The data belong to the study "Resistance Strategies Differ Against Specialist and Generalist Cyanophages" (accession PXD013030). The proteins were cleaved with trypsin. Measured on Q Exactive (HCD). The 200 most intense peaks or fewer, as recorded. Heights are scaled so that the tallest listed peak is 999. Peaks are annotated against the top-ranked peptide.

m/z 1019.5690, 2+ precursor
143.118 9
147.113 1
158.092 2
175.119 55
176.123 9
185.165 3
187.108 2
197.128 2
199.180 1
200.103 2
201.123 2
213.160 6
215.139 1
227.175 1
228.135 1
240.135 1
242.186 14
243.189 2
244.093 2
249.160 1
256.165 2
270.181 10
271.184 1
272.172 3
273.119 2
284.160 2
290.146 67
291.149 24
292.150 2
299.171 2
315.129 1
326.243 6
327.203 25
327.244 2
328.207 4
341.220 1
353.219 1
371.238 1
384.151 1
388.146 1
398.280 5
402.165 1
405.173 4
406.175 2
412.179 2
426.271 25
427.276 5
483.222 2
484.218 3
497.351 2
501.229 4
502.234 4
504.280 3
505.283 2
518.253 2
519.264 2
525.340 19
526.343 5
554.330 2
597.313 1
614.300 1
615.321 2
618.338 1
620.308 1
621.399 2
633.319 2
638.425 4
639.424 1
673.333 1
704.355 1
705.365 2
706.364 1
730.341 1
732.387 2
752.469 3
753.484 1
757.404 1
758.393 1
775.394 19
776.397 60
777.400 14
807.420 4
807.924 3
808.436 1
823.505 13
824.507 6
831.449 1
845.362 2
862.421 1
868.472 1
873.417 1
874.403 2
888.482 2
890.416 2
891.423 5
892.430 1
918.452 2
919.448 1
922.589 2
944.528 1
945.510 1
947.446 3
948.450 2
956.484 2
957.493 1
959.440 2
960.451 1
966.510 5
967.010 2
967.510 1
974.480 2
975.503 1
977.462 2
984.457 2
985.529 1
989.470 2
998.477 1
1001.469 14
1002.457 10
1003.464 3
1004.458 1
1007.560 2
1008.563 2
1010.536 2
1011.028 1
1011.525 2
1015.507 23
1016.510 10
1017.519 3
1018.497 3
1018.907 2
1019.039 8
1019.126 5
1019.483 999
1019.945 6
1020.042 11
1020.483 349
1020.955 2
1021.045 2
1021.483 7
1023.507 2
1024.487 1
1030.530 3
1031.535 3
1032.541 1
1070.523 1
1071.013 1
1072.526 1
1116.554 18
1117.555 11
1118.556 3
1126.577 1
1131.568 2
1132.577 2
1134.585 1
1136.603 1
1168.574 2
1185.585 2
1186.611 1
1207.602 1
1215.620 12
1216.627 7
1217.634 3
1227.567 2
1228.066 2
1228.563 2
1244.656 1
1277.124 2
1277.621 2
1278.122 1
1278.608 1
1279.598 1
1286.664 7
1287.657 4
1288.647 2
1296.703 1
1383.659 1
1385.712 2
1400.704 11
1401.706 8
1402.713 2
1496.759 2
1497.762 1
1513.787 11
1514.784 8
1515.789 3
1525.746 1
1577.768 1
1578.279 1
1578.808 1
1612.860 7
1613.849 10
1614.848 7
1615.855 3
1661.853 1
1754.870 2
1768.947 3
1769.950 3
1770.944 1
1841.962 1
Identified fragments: 175.12 -> y1, 504.28 -> y4, 633.32 -> y5, 732.39 -> y6, 918.45 -> y8, 1015.51 -> y9, 1116.55 -> y10, 1215.62 -> y11, 1286.66 -> y12, 1400.70 -> y13, 1513.79 -> y14, 757.40 -> y14++, 1612.86 -> y15, 1768.95 -> y17, 270.18 -> b2, 327.20 -> b3, 426.27 -> b4, 525.34 -> b5, 638.43 -> b6, 752.47 -> b7, 823.51 -> b8, 158.09 -> y1-NH3, 998.48 -> y9-NH3, 1496.76 -> y14-NH3, 143.12 -> a1, 242.19 -> a2, 185.17 -> internal VL-CO, 201.12 -> internal VT, 213.16 -> internal VL, 228.14 -> internal LN, 256.17 -> internal VGV, 299.17 -> internal LNA, 176.12 -> y1 isotope, 243.19 -> a2 isotope, 271.18 -> b2 isotope, 328.21 -> b3 isotope, 427.28 -> b4 isotope, 526.34 -> b5 isotope, 639.42 -> b6 isotope, 824.51 -> b8 isotope, 919.45 -> y8 isotope, 1016.51 -> y9 isotope, 1017.52 -> y9 2nd isotope, 1117.56 -> y10 isotope, 1118.56 -> y10 2nd isotope, 1216.63 -> y11 isotope, 1217.63 -> y11 2nd isotope, 1287.66 -> y12 isotope, 1401.71 -> y13 isotope, 1402.71 -> y13 2nd isotope, 1497.76 -> y14-NH3 isotope, 1514.78 -> y14 isotope, 1515.79 -> y14 2nd isotope, 1769.95 -> y17 isotope, 1770.94 -> y17 2nd isotope
Best match: [+57.0215]-LVGVVLNAVTPGEVESLER (prob. 0.75)
Measured neutral mass: 2037.123 Da